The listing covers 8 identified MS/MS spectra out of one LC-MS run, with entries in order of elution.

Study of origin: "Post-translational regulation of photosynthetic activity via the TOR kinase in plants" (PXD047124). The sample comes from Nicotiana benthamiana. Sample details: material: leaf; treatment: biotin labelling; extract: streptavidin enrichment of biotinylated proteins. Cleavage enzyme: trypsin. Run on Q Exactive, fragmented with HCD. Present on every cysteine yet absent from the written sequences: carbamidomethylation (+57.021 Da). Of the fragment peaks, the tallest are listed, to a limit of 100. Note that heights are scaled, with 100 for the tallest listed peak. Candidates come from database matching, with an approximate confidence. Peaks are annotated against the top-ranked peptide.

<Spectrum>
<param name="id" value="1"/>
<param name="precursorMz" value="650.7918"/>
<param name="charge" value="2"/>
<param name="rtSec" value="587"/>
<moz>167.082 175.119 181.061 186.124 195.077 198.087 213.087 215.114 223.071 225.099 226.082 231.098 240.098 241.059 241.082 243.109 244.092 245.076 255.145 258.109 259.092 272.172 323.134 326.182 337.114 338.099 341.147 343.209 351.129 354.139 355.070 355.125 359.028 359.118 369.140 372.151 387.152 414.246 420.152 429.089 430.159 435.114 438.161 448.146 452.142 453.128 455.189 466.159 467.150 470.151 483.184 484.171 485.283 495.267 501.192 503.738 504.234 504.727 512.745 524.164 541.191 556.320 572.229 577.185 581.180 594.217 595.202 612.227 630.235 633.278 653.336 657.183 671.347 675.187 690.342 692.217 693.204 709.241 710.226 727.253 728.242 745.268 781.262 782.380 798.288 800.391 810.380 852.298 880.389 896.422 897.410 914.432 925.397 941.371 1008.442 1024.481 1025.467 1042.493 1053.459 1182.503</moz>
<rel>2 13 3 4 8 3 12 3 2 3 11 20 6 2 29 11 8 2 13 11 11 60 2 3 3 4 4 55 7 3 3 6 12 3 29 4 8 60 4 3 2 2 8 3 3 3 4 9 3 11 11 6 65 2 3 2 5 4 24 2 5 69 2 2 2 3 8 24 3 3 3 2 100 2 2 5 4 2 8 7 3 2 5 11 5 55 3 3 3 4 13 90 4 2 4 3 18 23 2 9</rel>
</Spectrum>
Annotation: 175.119 is y1 +R, 272.172 is y2 +P, 343.209 is y3 +A, 414.246 is y4 +A, 485.283 is y5 +A, 556.320 is y6 +A, 671.347 is y7 +D, 800.391 is y8 +E, 914.432 is y9 +N, 1042.493 is y10 +Q, 259.092 is b2 +EE, 387.152 is b3 +Q, 501.192 is b4 +N, 630.235 is b5 +E, 745.268 is b6 +D, 255.145 is y2-17, 326.182 is y3-17, 653.336 is y7-18, 782.380 is y8-18, 896.422 is y9-18, 897.410 is y9-17, 1024.481 is y10-18, 1025.467 is y10-17, 512.745 is y10-18^2+, 241.082 is b2-18, 369.140 is b3-18, 483.184 is b4-18, 484.171 is b4-17, 612.227 is b5-18, 727.253 is b6-18, 728.242 is b6-17, 798.288 is b7-18, 231.098 is a2, 215.114 is QN-28 internal, 226.082 is NE-18 internal, 240.098 is EQ-18 internal, 243.109 is QN internal, 244.092 is NE internal, 245.076 is ED internal, 258.109 is EQ internal, 354.139 is EQN-18 internal, 359.118 is NED internal, 372.151 is EQN internal, 430.159 is NEDA internal
Candidate peptides: {"EEQNEDAAAAPR": 0.99}
Monoisotopic mass: 1299.5691 Da
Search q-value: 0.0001

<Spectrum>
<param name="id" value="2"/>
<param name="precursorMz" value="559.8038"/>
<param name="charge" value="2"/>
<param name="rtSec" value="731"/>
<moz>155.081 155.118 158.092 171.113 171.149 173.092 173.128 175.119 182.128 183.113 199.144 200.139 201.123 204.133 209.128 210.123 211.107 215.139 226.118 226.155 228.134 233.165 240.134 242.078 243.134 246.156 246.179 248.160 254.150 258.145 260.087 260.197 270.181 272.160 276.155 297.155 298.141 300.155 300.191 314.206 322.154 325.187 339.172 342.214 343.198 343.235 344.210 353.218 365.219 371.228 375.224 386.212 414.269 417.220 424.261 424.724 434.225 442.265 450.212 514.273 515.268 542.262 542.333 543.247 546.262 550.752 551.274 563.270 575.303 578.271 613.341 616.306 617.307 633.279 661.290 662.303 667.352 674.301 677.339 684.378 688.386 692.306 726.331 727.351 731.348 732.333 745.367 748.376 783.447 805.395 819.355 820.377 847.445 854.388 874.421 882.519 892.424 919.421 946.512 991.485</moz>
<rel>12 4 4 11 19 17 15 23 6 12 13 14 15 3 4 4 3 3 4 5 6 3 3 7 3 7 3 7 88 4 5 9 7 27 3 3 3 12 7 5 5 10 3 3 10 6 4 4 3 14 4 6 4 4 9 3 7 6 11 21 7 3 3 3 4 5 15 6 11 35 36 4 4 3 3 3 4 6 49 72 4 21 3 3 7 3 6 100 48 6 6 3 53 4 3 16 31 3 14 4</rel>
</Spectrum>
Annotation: 175.119 is y1 +R, 322.154 is y2 +M[Oxidation], 450.212 is y3 +Q, 578.271 is y4 +Q, 677.339 is y5 +V, 339.172 is y5^2+, 748.376 is y6 +A, 847.445 is y7 +V, 946.512 is y8 +V, 173.092 is b2 +AT, 272.160 is b3 +V, 371.228 is b4 +V, 442.265 is b5 +A, 158.092 is y1-17, 386.212 is y3-64, 514.273 is y4-64, 613.341 is y5-64, 684.378 is y6-64, 731.348 is y6-17, 783.447 is y7-64, 882.519 is y8-64, 155.081 is b2-18, 254.150 is b3-18, 353.218 is b4-18, 343.235 is a4, 414.269 is a5, 171.113 is VA internal, 171.149 is VV-28 internal, 173.128 is TV-28 internal, 183.113 is TV-18 internal, 199.144 is VV internal, 200.139 is VQ-28 internal, 201.123 is TV internal, 228.134 is VQ internal, 270.181 is VVA internal, 300.191 is TVV internal
Candidate peptides: {"ATVVAVQQM[Oxidation]R": 0.99}
Monoisotopic mass: 1117.5914 Da
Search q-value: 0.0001

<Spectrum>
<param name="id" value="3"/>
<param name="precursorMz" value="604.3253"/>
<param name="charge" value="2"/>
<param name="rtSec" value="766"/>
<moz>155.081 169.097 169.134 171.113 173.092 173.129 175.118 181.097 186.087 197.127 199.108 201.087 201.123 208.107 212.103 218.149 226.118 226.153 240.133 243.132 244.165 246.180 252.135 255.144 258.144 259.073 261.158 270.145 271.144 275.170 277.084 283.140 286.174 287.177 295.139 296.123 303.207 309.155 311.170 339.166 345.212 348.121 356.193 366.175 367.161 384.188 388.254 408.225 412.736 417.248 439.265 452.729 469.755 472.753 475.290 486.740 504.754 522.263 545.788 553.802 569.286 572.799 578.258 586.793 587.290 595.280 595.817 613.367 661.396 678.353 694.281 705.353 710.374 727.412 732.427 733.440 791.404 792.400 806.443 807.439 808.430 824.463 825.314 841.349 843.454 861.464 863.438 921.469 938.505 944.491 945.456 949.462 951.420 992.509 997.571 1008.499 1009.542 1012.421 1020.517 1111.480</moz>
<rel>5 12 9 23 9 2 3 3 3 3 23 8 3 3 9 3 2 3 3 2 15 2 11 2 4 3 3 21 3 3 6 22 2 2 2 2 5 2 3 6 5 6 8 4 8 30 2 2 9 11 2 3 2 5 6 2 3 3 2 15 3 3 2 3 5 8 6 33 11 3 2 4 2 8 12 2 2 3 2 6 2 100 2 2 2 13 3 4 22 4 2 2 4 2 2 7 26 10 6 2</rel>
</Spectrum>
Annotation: 246.180 is y2 +VK, 303.207 is y3 +G, 417.248 is y4 +N, 613.367 is y6 +PV, 727.412 is y7 +N, 824.463 is y8 +P, 412.736 is y8^2+, 938.505 is y9 +N, 469.755 is y9^2+, 1009.542 is y10 +A, 553.802 is y11^2+ +P, 199.108 is b2 +TP, 270.145 is b3 +A, 384.188 is b4 +N, 595.280 is b6 +PN, 791.404 is b8 +PV, 286.174 is y3-17, 807.439 is y8-17, 992.509 is y10-17, 181.097 is b2-18, 252.135 is b3-18, 366.175 is b4-18, 367.161 is b4-17, 578.258 is b6-17, 171.113 is a2, 356.193 is a4, 595.817 is precursor-17^2+, 169.097 is PA internal, 169.134 is PV-28 internal, 186.087 is AN internal, 197.127 is PV internal, 212.103 is NP internal, 283.140 is PAN internal, 309.155 is PNP internal, 311.170 is NPV internal, 408.225 is PNPV internal
Candidate peptides: {"TPANPNPVNGVK": 0.99}
Monoisotopic mass: 1206.6357 Da
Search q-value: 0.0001

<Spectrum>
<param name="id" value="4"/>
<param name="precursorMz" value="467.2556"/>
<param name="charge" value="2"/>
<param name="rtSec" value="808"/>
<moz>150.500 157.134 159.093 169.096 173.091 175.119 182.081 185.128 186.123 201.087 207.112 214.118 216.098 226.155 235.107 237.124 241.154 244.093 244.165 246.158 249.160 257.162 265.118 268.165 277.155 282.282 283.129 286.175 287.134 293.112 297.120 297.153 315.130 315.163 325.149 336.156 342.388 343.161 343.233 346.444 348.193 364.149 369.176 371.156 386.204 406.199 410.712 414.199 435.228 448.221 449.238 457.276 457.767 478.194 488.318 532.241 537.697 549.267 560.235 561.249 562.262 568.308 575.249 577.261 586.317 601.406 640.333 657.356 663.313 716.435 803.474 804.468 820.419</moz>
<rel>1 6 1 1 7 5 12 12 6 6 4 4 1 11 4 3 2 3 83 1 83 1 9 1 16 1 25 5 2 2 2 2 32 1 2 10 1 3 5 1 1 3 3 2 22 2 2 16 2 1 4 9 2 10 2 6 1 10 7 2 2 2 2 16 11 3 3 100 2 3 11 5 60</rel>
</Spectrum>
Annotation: 244.165 is y2 +PK, 343.233 is y3 +V, 457.276 is y4 +N, 586.317 is y5 +E, 657.356 is y6 +A, 820.419 is y7 +Y, 410.712 is y7^2+, 277.155 is b2 +IY, 348.193 is b3 +A, 226.155 is y2-18, 568.308 is y5-18, 640.333 is y6-17, 249.160 is a2, 173.091 is AE-28 internal, 186.123 is NV-28 internal, 201.087 is AE internal, 207.112 is YA-28 internal, 214.118 is NV internal, 216.098 is EN-28 internal, 235.107 is YA internal, 244.093 is EN internal, 297.120 is AEN-18 internal, 315.130 is AEN internal, 325.149 is ENV-18 internal, 343.161 is ENV internal, 364.149 is YAE internal, 414.199 is AENV internal, 478.194 is YAEN internal
Candidate peptides: {"IYAENVPK": 0.99}
Monoisotopic mass: 932.4967 Da
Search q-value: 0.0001

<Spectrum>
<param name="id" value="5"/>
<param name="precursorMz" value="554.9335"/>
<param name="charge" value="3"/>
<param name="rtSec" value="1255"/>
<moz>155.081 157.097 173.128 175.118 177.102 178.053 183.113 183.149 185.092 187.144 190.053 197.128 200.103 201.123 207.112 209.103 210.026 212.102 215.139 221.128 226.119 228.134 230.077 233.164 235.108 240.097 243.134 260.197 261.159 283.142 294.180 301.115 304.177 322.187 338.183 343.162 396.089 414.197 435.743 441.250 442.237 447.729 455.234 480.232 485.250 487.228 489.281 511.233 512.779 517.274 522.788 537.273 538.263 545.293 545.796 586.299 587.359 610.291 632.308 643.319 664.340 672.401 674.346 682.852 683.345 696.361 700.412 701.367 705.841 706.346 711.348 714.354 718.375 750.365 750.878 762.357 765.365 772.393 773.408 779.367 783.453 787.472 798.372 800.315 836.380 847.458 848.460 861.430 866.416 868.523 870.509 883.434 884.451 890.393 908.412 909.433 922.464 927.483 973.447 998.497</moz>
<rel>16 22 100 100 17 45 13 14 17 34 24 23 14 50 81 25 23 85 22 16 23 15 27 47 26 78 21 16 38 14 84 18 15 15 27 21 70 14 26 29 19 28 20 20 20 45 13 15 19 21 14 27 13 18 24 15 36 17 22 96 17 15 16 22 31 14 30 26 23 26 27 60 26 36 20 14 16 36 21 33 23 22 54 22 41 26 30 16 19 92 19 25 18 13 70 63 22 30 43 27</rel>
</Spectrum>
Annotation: 175.118 is y1 +R, 489.281 is y5, 765.365 is y7 +M[Oxidation]E, 836.380 is y8 +A, 973.447 is y9 +H, 487.228 is y9^2+, 750.365 is y14^2+, 235.108 is b2 +YA, 772.393 is y8-64, 705.841 is y13-18^2+, 706.346 is y13-17^2+, 207.112 is a2
Candidate peptides: {"YADNLLHAM[Oxidation]EGVSAR": 0.90}
Monoisotopic mass: 1661.7832 Da
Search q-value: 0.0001

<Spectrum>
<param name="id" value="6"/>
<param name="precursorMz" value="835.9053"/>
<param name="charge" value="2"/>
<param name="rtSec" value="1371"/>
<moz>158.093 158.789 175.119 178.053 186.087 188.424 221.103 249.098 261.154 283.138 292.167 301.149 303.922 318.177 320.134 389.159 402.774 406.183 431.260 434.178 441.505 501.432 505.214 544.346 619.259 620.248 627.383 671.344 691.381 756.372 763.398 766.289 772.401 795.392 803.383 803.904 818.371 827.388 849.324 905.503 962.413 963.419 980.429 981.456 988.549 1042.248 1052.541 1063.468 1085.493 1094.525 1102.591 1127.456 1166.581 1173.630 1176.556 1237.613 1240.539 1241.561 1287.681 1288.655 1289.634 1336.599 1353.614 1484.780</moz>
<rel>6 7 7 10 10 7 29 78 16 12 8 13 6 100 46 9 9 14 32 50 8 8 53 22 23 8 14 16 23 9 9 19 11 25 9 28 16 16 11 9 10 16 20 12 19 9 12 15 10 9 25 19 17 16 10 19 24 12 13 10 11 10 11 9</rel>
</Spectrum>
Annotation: 261.154 is y2 +NK, 318.177 is y3 +G, 431.260 is y4 +I, 544.346 is y5 +L, 691.381 is y6 +M[Oxidation], 905.503 is y8 +TI, 1052.541 is y9 +M[Oxidation], 1166.581 is y10 +N, 1237.613 is y11 +A, 249.098 is b2 +[Gln->pyro-Glu]-QH, 320.134 is b3 +A, 434.178 is b4 +N, 505.214 is b5 +A, 619.259 is b6 +N, 766.289 is b7 +M[Oxidation], 980.429 is b9 +TI, 1127.456 is b10 +M[Oxidation], 1240.539 is b11 +L, 1353.614 is b12 +I, 301.149 is y3-17, 627.383 is y6-64, 988.549 is y9-64, 1102.591 is y10-64, 1173.630 is y11-64, 849.324 is b8-18, 962.413 is b9-18, 1336.599 is b12-17, 221.103 is a2, 406.183 is a4, 803.904 is precursor-64^2+, 827.388 is precursor-17^2+, 158.093 is AN-28 internal, 186.087 is AN internal
Candidate peptides: {"[Gln->pyro-Glu]-QHANANM[Oxidation]TIM[Oxidation]LIGNK": 0.99}
Monoisotopic mass: 1669.7916 Da
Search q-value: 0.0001

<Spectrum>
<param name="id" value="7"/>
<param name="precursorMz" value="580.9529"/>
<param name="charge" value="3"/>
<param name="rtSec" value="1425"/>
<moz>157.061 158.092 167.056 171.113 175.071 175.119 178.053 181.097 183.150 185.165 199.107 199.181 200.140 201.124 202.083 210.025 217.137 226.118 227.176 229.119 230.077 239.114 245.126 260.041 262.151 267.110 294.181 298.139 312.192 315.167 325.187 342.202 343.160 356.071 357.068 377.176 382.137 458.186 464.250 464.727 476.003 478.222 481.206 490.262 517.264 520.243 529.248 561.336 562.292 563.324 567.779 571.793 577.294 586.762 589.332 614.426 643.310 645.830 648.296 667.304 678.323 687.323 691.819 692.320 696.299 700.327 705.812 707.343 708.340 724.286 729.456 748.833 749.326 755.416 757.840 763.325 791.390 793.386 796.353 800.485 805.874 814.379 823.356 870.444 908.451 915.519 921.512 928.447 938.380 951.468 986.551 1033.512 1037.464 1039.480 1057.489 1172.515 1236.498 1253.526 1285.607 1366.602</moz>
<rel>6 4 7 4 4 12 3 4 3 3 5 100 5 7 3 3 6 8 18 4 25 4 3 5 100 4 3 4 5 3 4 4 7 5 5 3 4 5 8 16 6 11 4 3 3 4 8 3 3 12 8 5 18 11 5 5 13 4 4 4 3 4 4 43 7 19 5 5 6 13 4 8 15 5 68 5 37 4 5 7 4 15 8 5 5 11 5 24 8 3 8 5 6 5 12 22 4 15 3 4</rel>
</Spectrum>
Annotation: 175.119 is y1 +R, 262.151 is y2 +S, 377.176 is y3 +D, 478.222 is y4 +T, 577.294 is y5 +V, 692.320 is y6 +D, 791.390 is y7 +V, 928.447 is y8 +H, 464.727 is y8^2+, 1057.489 is y9 +E, 529.248 is y9^2+, 1172.515 is y10 +D, 586.762 is y10^2+, 1285.607 is y11 +L, 643.310 is y11^2+, 700.327 is y12^2+ +N, 757.840 is y13^2+ +D, 814.379 is y14^2+ +I, 227.176 is b2 +LI, 342.202 is b3 +D, 158.092 is y1-17, 245.126 is y2-17, 1039.480 is y9-18, 520.243 is y9-18^2+, 748.833 is y13-18^2+, 749.326 is y13-17^2+, 805.874 is y14-17^2+, 199.181 is a2, 201.124 is VT internal, 202.083 is DN-28 internal, 229.119 is ID internal, 230.077 is DN internal, 239.114 is EH-28 internal, 267.110 is EH internal, 343.160 is IDN internal, 382.137 is DEH internal, 458.186 is DNLD internal, 481.206 is DEHV internal
Candidate peptides: {"LIDNLDEHVDVTDSR": 0.99}
Monoisotopic mass: 1739.8326 Da
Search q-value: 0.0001

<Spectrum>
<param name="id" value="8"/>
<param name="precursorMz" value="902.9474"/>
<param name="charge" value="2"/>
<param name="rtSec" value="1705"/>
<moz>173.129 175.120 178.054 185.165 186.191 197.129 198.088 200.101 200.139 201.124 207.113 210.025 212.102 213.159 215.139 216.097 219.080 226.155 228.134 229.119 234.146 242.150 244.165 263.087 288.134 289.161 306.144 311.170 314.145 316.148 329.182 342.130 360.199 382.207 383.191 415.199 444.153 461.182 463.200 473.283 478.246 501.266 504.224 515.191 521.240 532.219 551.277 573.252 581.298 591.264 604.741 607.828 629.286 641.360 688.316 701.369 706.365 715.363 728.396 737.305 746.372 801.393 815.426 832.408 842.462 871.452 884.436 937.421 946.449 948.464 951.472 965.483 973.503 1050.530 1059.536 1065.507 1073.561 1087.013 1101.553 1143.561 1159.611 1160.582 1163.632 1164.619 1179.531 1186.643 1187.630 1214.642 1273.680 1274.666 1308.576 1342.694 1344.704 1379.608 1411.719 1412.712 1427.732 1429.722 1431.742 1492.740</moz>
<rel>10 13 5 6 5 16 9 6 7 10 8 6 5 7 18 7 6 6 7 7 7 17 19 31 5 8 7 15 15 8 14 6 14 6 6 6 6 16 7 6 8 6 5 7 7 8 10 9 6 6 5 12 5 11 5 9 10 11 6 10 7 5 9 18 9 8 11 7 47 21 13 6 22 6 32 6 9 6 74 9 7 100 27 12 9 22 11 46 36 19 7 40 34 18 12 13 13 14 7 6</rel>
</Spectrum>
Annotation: 263.087 is y2 +DE, 463.200 is y4 +SI, 591.264 is y5 +Q, 832.408 is y7 +QI, 641.360 is b5, 728.396 is b6 +S, 815.426 is b7 +S, 973.503 is b9 +SA, 1101.553 is b10 +Q, 551.277 is b10^2+, 1214.642 is b11 +I, 607.828 is b11^2+, 1342.694 is b12 +Q, 1429.722 is b13 +S, 715.363 is b13^2+, 573.252 is y5-18, 382.207 is b3-17, 884.436 is b8-18, 478.246 is b9-18^2+, 1411.719 is b13-18, 1412.712 is b13-17, 706.365 is b13-18^2+, 1073.561 is a10, 1186.643 is a11, 311.170 is IQS-18 internal, 316.148 is SID internal, 329.182 is IQS internal
Candidate peptides: {"RLELESSSAQIQSIDE": 0.99}
Monoisotopic mass: 1803.8850 Da
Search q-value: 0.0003